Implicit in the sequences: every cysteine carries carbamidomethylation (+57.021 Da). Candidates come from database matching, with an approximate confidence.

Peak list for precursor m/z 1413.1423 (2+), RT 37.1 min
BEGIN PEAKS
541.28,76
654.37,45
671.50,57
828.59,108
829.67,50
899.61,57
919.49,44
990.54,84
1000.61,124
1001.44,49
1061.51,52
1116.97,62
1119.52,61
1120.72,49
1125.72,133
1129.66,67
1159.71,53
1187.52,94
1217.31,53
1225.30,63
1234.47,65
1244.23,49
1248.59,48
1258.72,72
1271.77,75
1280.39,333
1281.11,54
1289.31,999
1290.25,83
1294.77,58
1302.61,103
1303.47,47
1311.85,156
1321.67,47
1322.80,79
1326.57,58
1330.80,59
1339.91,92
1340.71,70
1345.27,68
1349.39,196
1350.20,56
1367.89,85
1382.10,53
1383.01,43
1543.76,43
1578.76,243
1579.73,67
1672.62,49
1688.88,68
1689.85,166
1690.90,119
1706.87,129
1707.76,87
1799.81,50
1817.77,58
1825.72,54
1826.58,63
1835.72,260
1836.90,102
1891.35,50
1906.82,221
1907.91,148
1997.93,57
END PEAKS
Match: FTPTETNKAEQCCEETASSISLHGK (prob. 0.99)
Molecular formula: C116H185N33O45S2
Explained intensity: 69%
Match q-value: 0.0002
Protein match: Complement component C9 (C9, P02748)
Location: 243-267
Species: Homo sapiens
Measured neutral mass: 2824.270 Da
Peak assignments:
541.28,y5
654.37,y6
828.59,y8
829.67,y8 13C
899.61,y9
919.49,b8
990.54,b9
1000.61,y10
1001.44,y10 13C
1119.52,b10
1120.72,b10 13C
1125.72,y20^2
1129.66,y11
1258.72,y12
1280.39,y23-18^2
1289.31,y23^2
1311.85,b23^2
1339.91,y24^2
1578.76,y14
1579.73,y14 13C
1688.88,y15-18
1689.85,y15-17
1690.90,y15-17 13C
1706.87,y15
1707.76,y15 13C
1817.77,y16-18
1825.72,b15
1826.58,b15 13C
1835.72,y16
1836.90,y16 13C
1906.82,y17
1907.91,y17 13C
1997.93,b17

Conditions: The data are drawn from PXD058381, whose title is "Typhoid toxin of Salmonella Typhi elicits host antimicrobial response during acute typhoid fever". Origin (species): Homo sapiens. The proteins had been digested by trypsin. Spectra were recorded on LTQ Orbitrap Elite using CID fragmentation. MS2 resolution: low (0.5 m/z tolerance).